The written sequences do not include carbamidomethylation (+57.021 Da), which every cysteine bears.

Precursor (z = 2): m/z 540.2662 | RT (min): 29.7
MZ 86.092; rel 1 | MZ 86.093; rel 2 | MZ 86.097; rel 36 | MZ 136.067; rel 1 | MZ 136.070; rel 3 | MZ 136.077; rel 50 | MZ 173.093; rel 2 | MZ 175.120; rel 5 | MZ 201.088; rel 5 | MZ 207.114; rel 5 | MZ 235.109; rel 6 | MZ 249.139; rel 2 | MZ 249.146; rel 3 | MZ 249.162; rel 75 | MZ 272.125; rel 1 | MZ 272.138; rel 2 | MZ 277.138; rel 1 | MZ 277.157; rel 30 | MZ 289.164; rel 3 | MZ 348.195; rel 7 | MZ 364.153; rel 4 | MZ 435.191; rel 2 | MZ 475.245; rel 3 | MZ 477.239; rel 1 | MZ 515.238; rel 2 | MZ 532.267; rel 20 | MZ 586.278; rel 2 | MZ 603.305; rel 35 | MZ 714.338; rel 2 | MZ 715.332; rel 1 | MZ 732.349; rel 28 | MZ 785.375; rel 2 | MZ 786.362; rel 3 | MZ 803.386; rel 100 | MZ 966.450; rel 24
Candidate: LYAEAGWNR
ID confidence: 50%
Not ruled out: IYAEAGWNR (confidence 50%)
Ion assignments for the first candidate: 86.10 L/I immonium | 136.08 Y immonium | 173.09 AE-CO internal | 175.12 y1 | 201.09 AE internal | 207.11 YA-CO internal | 235.11 YA internal | 249.16 a2 | 272.13 AEA internal | 272.14 y2-NH3 | 277.16 b2 | 289.16 y2 | 348.20 b3 | 364.15 YAE internal | 435.19 YAEA internal | 475.25 y3 | 477.24 b4 | 515.24 y4-NH3 | 532.27 y4 | 586.28 y5-NH3 | 603.31 y5 | 714.34 y6-H2O | 732.35 y6 | 785.38 y7-H2O | 786.36 y7-NH3 | 803.39 y7 | 966.45 y8

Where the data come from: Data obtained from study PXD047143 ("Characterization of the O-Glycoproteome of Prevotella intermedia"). Species of origin: Prevotella intermedia ATCC 25611 = DSM 20706. Sample details: strain: ATCC 25611. The peptides result from digestion with trypsin. Instrument | Orbitrap Fusion Lumos.